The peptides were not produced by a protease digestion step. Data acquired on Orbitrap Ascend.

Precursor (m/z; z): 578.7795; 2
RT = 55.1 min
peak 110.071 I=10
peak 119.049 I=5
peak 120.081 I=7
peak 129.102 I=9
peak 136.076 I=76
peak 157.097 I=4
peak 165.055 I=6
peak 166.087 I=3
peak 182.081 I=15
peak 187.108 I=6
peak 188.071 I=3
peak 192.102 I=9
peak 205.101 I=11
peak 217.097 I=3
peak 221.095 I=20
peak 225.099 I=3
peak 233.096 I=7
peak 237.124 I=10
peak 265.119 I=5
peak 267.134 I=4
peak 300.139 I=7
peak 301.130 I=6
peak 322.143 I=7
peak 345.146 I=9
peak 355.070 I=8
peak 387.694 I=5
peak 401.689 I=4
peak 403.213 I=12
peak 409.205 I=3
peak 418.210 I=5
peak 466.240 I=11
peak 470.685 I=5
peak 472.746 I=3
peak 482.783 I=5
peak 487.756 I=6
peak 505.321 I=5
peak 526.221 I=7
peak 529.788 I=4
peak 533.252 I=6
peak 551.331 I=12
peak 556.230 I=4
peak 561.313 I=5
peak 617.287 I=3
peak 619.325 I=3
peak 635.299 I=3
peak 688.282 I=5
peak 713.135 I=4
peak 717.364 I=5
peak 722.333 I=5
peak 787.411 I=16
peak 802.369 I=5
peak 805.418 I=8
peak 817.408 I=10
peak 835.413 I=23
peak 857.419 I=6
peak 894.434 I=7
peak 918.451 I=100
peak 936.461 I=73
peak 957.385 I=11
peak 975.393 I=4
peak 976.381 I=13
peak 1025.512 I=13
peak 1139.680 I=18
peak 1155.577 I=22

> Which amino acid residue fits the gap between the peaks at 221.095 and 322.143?
Gap of 101.048 observed, consistent with residue mass 101.048 for threonine (T).

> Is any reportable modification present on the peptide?
No, there is none to report.

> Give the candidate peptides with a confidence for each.
- MPAPHTSITMA	confident, 99%

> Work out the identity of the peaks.
* 110.07 = immonium H
* 205.10 = int(TM-CO)
* 221.10 = y2
* 233.10 = int(TM)
* 300.14 = b3
* 322.14 = y3
* 409.21 = b8-H2O²⁺
* 418.21 = b8²⁺
* 617.29 = b6-H2O
* 635.30 = b6
* 722.33 = b7
* 817.41 = b8-H2O
* 835.41 = b8
* 857.42 = y8
* 918.45 = b9-H2O
* 936.46 = b9
* 1025.51 = y10

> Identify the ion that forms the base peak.
m/z 918.451 corresponds to b9-H2O, i.e. the first 9 residues (MPAPHTSIT), charge 1+ after loss of water.

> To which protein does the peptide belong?
WD repeat-containing protein 81 (WDR81, Q562E7), residues 1748 to 1758.

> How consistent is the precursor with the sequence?
+2.4 ppm, based on a calculated m/z of 578.7781.

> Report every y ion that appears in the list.
y2, y3, y8 and y10.